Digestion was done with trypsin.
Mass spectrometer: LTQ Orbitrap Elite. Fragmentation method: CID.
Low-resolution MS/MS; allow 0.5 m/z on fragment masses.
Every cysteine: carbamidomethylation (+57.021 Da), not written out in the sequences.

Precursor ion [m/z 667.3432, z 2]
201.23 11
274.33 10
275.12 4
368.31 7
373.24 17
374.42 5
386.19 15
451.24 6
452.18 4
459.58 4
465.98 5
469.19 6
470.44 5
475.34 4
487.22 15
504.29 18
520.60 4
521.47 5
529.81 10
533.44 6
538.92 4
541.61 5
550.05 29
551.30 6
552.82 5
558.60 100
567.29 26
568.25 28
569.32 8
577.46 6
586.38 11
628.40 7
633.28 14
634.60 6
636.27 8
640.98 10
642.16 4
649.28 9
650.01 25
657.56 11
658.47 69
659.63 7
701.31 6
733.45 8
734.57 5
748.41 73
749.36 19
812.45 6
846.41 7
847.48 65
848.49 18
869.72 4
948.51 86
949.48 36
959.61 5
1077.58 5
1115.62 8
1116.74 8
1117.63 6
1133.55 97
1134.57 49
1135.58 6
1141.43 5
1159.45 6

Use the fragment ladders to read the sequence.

The precursor, m/z 667.3432 with charge state 2+, has neutral mass 1332.672 Da.

y ladder as read from the C-terminus, with water plus a proton (19.018) as the base:
y2 274.33: +255.31 = perhaps R + V (order unknown)
y3 373.24: +98.91 = V
y4 504.29: +131.05 = M
y5 633.28: +128.99 = E
y6 748.41: +115.13 = D
y7 847.48: +99.07 = V
y8 948.51: +101.03 = T
y10 1133.55: +185.04 = perhaps A + N, or G + K/Q (order unknown)
Taking the last y ion from MH+ leaves 200.13 = perhaps A + E, or L/I + S, or T + V (order unknown)

b ladder as read from the N-terminus, with a proton (1.007) as the base:
b2 201.23: +200.22 = perhaps A + E, or L/I + S, or T + V (order unknown)
b4 386.19: +184.96 = perhaps A + N, or G + K/Q (order unknown)
b5 487.22: +101.03 = T
b6 586.38: +99.16 = V
b7 701.31: +114.93 = D
b 1159.45: +458.14 = an unread stretch
Subtracting water and the last b ion from MH+: 156.22 = R

The complement of y 274.33 lies 99.09 from b 1159.45: V

That gives {200.22}{184.96}TVDEMVVR; these steps do not settle the rest.

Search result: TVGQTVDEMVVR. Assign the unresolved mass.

- TV: calculated 200.116, observed 200.22
- GQ: calculated 185.080, observed 184.96
Calculated mass 1332.671 Da; observed 1332.672 Da.

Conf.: 0.99
Peak identities:
* 201.23 = b2
* 274.33 = y2
* 368.31 = b4-H2O
* 373.24 = y3
* 374.42 = y3 M+1
* 386.19 = b4
* 469.19 = b5-H2O
* 487.22 = b5
* 504.29 = y4
* 529.81 = y9-H2O++
* 538.92 = y9++
* 567.29 = y10++
* 568.25 = b6-H2O
* 586.38 = b6
* 633.28 = y5
* 658.47 = parent-H2O++
* 701.31 = b7
* 748.41 = y6
* 749.36 = y6 M+1
* 812.45 = b8-H2O
* 847.48 = y7
* 848.49 = y7 M+1
* 948.51 = y8
* 949.48 = y8 M+1
* 1115.62 = y10-H2O
* 1133.55 = y10
* 1134.57 = y10 M+1
* 1159.45 = b11